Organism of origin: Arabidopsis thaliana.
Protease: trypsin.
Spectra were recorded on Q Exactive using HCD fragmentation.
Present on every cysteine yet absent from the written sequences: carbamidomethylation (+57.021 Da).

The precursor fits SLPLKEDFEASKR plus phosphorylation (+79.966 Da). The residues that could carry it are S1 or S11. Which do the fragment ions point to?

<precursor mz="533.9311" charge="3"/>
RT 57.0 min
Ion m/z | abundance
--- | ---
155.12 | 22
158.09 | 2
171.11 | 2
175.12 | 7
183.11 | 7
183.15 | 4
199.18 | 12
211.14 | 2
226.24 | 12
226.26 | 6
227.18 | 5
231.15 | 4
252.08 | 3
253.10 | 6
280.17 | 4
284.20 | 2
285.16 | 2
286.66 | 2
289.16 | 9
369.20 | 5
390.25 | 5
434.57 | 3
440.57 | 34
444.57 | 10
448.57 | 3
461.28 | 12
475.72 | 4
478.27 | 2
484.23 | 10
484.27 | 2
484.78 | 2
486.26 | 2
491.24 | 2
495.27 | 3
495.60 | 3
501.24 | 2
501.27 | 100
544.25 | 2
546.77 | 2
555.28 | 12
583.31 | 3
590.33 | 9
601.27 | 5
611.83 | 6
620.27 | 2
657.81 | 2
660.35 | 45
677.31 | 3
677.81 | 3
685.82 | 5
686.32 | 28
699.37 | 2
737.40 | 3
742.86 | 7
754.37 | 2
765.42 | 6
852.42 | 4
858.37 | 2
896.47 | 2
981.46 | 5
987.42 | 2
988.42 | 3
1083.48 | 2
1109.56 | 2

The fragment evidence, y4 at 461.28, y9^2 at 555.28 and y11^2 at 660.35, agrees with S1 but not with S11. The peptide is S(ph)LPLKEDFEASKR, with the modification on S1.

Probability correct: 99%
Fragment assignments:
ion	m/z
y1	175.12
y3	390.25
y4	461.28
y4^2	231.15
y5	590.33
y6	737.40
y6^2	369.20
y7	852.42
y8	981.46
y8^2	491.24
y9	1109.56
y9^2	555.28
y10^2	611.83
y11^2	660.35
y11^3	440.57
y12^3	478.27
y1-NH3	158.09
y5-H2O^2	286.66
y9-NH3^2	546.77
b2-H3PO4	183.11
b3-H3PO4	280.17
b7-H3PO4	765.42
a2	253.10
precursor-H3PO4^3	501.27
internal LP-CO	183.15
internal LP	211.14
internal PLKED	583.31